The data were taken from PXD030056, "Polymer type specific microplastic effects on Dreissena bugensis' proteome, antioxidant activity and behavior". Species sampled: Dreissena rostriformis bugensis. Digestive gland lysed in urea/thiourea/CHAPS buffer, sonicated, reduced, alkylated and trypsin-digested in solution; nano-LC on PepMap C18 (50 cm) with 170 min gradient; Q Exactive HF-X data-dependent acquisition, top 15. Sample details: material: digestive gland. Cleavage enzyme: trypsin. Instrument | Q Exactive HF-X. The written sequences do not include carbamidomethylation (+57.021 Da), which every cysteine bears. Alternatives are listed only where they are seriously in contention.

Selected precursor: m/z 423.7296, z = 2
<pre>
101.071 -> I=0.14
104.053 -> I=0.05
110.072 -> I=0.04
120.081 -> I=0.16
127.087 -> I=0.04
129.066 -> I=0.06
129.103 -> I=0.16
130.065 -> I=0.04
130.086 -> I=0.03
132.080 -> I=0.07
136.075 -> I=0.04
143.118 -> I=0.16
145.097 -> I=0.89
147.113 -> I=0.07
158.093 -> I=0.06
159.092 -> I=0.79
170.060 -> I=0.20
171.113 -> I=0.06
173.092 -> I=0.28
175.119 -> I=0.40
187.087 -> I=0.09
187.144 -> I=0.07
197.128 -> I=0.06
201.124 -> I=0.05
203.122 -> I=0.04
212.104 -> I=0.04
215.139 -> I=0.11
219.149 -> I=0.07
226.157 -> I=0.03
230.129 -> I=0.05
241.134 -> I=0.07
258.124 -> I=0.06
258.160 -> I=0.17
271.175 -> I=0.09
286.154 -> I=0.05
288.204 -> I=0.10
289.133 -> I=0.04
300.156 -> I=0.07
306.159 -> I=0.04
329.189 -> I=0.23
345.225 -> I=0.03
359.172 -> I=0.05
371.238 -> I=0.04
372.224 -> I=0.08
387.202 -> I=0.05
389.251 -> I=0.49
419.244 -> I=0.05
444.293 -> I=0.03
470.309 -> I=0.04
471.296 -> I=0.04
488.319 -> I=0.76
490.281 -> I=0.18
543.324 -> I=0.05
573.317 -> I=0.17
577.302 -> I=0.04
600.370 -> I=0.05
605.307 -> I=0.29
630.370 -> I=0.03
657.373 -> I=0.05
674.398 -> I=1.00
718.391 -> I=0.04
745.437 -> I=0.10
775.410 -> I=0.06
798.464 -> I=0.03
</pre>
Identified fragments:
175.119  y1+
306.159  y2+
419.244  y3+
490.281  y4+
605.307  y5+
718.391  y6+
775.410  y7+
129.066  b2+
158.093  y1-NH3+
289.133  y2-NH3+
101.071  a2+
104.053  imm(M)
Putative peptide: AGLDAIMR
ID confidence: 99%
Mods: none | Theoretical neutral mass: 845.4429 Da | Precursor mass error: +2.0 ppm | Intensity explained: 16% | Backbone bonds with an ion: 7 of 7 | Measured neutral mass: 845.445 Da | Order taken from the database: none